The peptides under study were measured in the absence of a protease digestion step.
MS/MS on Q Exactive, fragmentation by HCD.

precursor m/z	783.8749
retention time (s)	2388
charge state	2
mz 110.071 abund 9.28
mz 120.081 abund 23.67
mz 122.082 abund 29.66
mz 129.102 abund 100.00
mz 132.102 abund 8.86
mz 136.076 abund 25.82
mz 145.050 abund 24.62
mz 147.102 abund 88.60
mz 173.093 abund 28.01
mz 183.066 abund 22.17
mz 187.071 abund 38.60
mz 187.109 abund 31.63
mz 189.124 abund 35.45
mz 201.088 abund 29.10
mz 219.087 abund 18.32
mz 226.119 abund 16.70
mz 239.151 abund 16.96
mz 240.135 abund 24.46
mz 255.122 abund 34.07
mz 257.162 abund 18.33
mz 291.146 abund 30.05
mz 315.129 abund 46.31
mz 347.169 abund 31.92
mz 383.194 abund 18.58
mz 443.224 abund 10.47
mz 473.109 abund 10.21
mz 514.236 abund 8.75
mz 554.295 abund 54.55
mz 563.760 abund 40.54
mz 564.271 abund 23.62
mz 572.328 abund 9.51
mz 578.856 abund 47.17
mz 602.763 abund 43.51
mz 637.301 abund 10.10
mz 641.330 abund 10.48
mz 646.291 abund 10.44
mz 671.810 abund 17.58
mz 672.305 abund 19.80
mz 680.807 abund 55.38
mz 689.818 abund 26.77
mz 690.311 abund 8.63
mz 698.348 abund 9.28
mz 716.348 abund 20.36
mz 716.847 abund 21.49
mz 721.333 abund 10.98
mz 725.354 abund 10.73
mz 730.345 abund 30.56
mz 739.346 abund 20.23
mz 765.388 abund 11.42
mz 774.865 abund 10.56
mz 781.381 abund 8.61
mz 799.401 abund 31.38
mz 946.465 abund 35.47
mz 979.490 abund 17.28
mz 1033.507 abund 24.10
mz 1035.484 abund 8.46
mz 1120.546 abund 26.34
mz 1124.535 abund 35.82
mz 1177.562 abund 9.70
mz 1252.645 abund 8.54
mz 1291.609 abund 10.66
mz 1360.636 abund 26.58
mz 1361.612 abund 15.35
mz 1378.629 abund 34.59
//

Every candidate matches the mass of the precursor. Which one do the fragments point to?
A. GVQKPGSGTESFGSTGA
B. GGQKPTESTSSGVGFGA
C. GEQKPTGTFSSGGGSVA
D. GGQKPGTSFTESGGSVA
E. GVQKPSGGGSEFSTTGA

GEQKPTGTFSSGGGSVA, listed as C. Matched fragment ions of the b and y series: 1 for A, 3 for B, 17 for C, 7 for D and 1 for E.

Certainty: confident
What each peak is:
- 120.081: imm. F
- 187.071: b2
- 189.124: y2
- 315.129: b3
- 443.224: b4
- 637.301: b14-H2O^2
- 641.330: b6
- 646.291: b14^2
- 680.807: b15-H2O^2
- 689.818: b15^2
- 698.348: b7
- 730.345: b16-H2O^2
- 739.346: b16^2
- 774.865: prec-H2O^2
- 781.381: b8-H2O
- 799.401: b8
- 946.465: b9
- 1033.507: b10
- 1120.546: b11
- 1124.535: y13
- 1177.562: b12
- 1291.609: b14
- 1360.636: b15-H2O
- 1361.612: b15-NH3
- 1378.629: b15